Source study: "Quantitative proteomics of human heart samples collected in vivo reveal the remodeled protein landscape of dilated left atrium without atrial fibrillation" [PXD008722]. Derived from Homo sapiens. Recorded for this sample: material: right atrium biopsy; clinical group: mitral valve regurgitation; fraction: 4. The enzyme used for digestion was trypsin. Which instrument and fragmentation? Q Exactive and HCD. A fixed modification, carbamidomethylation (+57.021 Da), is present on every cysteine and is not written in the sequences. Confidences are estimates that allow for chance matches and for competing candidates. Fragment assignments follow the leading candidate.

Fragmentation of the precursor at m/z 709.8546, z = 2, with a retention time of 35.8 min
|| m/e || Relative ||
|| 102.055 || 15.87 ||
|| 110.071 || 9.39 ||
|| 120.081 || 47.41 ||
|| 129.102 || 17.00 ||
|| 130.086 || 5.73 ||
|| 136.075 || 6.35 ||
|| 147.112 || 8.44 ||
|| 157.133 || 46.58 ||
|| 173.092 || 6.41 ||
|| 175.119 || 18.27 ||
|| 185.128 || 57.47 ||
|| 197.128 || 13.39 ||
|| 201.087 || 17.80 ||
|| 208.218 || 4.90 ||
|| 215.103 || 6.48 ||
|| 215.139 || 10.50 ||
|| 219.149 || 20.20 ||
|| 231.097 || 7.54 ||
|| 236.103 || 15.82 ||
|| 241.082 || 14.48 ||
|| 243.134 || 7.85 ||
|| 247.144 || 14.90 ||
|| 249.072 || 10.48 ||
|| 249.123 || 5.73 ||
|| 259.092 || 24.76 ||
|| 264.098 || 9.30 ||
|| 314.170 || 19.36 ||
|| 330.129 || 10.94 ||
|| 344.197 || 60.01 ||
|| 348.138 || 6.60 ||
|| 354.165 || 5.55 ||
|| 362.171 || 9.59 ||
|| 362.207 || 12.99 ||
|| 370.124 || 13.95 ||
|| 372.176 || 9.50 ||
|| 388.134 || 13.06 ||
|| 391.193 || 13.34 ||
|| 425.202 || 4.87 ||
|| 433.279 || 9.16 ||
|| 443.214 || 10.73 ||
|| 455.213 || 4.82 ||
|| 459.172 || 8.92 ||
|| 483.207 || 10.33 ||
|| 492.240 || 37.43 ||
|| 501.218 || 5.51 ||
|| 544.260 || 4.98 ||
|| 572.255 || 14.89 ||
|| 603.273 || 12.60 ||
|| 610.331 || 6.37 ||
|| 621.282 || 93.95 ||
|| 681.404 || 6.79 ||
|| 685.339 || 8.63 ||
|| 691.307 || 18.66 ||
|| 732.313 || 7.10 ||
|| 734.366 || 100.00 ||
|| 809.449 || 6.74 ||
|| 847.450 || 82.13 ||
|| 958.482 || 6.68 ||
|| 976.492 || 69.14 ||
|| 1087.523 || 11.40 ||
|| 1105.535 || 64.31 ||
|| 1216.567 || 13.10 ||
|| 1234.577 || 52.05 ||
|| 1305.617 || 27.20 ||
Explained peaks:
102.055  imm(E)
157.133  a(2)
173.092  internal-AE-28
175.119  y(1)
185.128  b(2)
201.087  internal-AE
215.139  internal-EL-28
231.097  internal-ET
241.082  internal-EQ[Deamidated]-18
243.134  internal-EL
259.092  internal-EQ[Deamidated]
314.170  b(3)
330.129  internal-AEQ[Deamidated]
354.165  internal-Q[Deamidated]EL-18
370.124  internal-EQ[Deamidated]E-18
372.176  internal-Q[Deamidated]EL
388.134  internal-EQ[Deamidated]E
391.193  y(3)
425.202  b(4)-18
443.214  b(4)
459.172  internal-AEQ[Deamidated]E
492.240  y(4)
501.218  internal-EQ[Deamidated]EL
544.260  y(9)-18^2
572.255  b(5)
603.273  y(5)-18
621.282  y(5)
685.339  b(6)
734.366  y(6)
847.450  y(7)
958.482  y(8)-18
976.492  y(8)
1087.523  y(9)-18
1105.535  y(9)
1216.567  y(10)-18
1234.577  y(10)
1305.617  y(11)
Candidates:
  LAEQ[Deamidated]ELIETSER - 99%
Theoretical neutral mass: 1417.6937 Da; Mass error: +0.7 ppm; Backbone bonds with an ion: 10 of 11; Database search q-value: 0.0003; Measured neutral mass: 1417.695 Da; Order not shown by the fragments: S10-E11